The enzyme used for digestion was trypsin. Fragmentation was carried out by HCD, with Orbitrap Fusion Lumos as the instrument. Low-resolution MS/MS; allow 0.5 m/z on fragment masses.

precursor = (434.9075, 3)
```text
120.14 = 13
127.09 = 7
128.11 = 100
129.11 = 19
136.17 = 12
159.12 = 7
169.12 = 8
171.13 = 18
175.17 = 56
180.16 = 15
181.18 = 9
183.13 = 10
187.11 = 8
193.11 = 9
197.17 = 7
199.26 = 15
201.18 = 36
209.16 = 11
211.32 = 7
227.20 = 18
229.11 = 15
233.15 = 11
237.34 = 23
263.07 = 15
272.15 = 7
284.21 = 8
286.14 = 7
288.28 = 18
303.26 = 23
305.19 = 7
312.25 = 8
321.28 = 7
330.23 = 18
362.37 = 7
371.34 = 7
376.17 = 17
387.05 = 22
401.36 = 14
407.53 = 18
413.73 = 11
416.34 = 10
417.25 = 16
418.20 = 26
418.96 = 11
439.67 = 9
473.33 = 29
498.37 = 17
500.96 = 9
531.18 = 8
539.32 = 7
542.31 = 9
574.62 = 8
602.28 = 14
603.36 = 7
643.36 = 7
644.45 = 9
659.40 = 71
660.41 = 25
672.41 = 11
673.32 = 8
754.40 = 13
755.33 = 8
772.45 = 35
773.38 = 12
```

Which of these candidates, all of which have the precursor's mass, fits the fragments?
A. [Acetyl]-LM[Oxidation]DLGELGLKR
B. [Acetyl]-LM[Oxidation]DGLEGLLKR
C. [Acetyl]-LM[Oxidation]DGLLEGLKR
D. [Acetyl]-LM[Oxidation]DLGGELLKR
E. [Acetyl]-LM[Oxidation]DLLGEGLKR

Best fit: E
Ion matches (b and y): 11 for A, 6 for B, 9 for C, 9 for D and 15 for E.

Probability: 0.90
Labelled peaks:
128.11	a1
175.17	y1
237.34	y4(2+)
303.26	y2
321.28	y6-H2O(2+)
330.23	y6(2+)
387.05	y7(2+)
416.34	y3
418.20	b3
473.33	y4
500.96	y9(2+) or b9(2+)
531.18	b4
574.62	y10(2+)
644.45	b5
659.40	y6
660.41	y6 13C
772.45	y7
773.38	y7 13C